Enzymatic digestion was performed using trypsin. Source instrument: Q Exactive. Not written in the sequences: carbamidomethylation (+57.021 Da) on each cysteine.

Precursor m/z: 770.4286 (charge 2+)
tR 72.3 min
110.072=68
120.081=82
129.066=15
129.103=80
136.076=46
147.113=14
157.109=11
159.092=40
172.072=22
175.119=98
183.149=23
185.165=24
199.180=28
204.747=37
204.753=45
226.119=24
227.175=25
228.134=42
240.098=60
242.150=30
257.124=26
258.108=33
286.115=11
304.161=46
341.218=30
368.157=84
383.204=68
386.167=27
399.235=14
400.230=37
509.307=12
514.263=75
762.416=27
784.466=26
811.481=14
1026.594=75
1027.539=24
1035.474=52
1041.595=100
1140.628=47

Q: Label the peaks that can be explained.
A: y1 175.12; y3 400.23; y7 784.47; y9 1026.59; b3 399.24; b4 514.26; b9 1027.54; b10 1140.63; y1-H2O 157.11; y3-NH3 383.20

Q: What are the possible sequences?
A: {"RLEDLESALIPQR": "99%"}

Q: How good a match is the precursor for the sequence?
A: The calculated value is m/z 770.4281, and the resulting error is +0.6 ppm.

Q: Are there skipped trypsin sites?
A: 1, located after R1.

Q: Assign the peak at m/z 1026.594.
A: That's y9 at m/z 1026.594, in other words the last 9 residues (LESALIPQR), charge 1+.

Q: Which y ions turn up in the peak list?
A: y1, y3, y7 and y9.